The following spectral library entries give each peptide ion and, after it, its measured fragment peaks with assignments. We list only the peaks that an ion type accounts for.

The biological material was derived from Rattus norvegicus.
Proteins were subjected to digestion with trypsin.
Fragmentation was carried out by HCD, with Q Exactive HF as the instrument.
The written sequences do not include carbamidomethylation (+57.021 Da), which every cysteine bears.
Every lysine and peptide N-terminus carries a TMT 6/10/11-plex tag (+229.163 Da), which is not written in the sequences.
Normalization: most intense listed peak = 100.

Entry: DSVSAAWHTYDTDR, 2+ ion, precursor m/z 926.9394
1678.751 ... 16 <b13>
1508.672 ... 15 <y13>
1462.674 ... 18 <b11>
1322.571 ... 19 <y11>
1164.513 ... 13 <y9>
1093.468 ... 18 <y8>
1083.548 ... 11 <b8>
946.478 ... 16 <b7>
918.437 ... 24 <parent-NH3^2>
907.394 ... 14 <y7>
770.332 ... 12 <y6>
760.404 ... 35 <b6>
731.846 ... 10 <b11^2>
689.368 ... 16 <b5>
618.328 ... 11 <b4>
531.297 ... 20 <b3>
506.223 ... 6 <y4>
503.296 ... 9 <a3>
432.231 ... 16 <b2>
391.193 ... 63 <y3>
345.195 ... 31 <b1>
230.171 ... 59 <intact tag>
175.119 ... 100 <y1>
110.072 ... 11 <imm(H)>
Confidence: confident

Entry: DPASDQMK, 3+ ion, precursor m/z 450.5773
715.339 ... 17 <b5>
635.379 ... 6 <y3>
618.346 ... 13 <y3-NH3>
600.316 ... 15 <b4>
582.309 ... 8 <b4-H2O>
513.286 ... 31 <b3>
507.317 ... 44 <y2>
485.290 ... 7 <a3>
442.247 ... 34 <b2>
376.276 ... 100 <y1>
345.197 ... 33 <b1>
254.160 ... 7 <y2^2>
230.170 ... 48 <intact tag>
104.053 ... 11 <imm(M)>
101.071 ... 11 <imm(Q)>
Confidence: confident

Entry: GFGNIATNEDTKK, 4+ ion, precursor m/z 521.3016
789.442 ... 7 <b6>
718.410 ... 19 <b5>
690.415 ... 10 <a5>
682.893 ... 18 <y8^2>
673.890 ... 16 <y8-H2O^2>
647.376 ... 50 <y7^2>
638.865 ... 8 <y7-NH3^2>
638.372 ... 4 <y7-H2O^2>
605.325 ... 100 <b4>
596.851 ... 27 <y6^2>
588.339 ... 8 <y6-NH3^2>
577.329 ... 9 <a4>
539.829 ... 17 <y5^2>
530.822 ... 6 <y5-H2O^2>
491.283 ... 13 <b3>
475.307 ... 22 <y4^2>
434.259 ... 7 <b2>
417.795 ... 21 <y3^2>
376.276 ... 34 <y1>
367.271 ... 5 <y2^2>
230.171 ... 32 <intact tag>
216.098 ... 3 <internal TN>
120.081 ... 3 <imm(F)>
102.056 ... 4 <imm(E)>
Confidence: confident